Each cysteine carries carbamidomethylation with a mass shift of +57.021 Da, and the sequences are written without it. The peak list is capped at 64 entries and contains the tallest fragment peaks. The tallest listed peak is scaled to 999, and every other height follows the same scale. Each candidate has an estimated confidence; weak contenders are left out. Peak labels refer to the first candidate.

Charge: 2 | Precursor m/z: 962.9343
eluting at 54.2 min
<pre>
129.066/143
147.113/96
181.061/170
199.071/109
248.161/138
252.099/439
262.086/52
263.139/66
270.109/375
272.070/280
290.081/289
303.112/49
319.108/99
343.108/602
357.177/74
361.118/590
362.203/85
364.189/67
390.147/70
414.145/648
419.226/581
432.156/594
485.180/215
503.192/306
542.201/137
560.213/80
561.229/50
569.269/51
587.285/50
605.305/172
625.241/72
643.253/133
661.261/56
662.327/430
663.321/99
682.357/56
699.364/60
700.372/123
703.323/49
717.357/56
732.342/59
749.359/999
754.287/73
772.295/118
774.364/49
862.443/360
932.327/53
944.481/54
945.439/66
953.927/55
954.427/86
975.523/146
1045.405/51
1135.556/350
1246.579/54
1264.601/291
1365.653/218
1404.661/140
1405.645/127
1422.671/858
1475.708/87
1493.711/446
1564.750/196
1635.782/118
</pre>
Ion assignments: y(1) +K 147.113, y(2) +T 248.161, y(3) +N 362.203, y(4) +G 419.226, y(5) +W 605.305, y(6) +G 662.327, y(7) +S 749.359, y(8) +I 862.443, y(9) +L 975.523, y(10) +C 1135.556, y(11) +E 1264.601, y(12) +T 1365.653, y(13) +G 1422.671, y(14) +A 1493.711, y(15) +A 1564.750, y(16) +A 1635.782, b(2) +(ac)-SC 290.081, b(3) +A 361.118, b(4) +A 432.156, b(5) +A 503.192, b(6) +G 560.213, b(7) +T 661.261, y(11)-18 1246.579, y(13)-18 1404.661, y(13)-17 1405.645, y(13)-17^2+ 703.323, y(14)-18 1475.708, y(15)-17^2+ 774.364, b(2)-18 272.070, b(3)-18 343.108, b(4)-18 414.145, b(5)-18 485.180, b(6)-18 542.201, b(7)-18 643.253, b(8)-18 772.295, b(9)-18 932.327, b(10)-18 1045.405, a(2) 262.086, precursor-18^2+ 953.927, precursor-17^2+ 954.427, int. AG 129.066, int. CAA 303.112
Likeliest peptide: (ac)-SCAAAGTECLISGWGNTK
Estimated confidence: possible, 45%
Also possible: anything else - possible, 55%
Precursor neutral mass: 1923.854 Da

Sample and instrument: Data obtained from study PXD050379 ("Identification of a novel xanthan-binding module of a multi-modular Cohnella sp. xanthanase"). Organism: Cohnella sp. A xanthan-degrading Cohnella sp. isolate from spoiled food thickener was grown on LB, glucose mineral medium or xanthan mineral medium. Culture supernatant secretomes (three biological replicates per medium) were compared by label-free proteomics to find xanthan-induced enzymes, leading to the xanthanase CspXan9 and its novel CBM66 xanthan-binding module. The sample: strain: 56 VKM B-36720; genome: JAZDQE000000000; material: culture supernatant (secretome); extract: in-gel tryptic digest. The digest was prepared with trypsin. Run on Q Exactive HF, fragmented with HCD.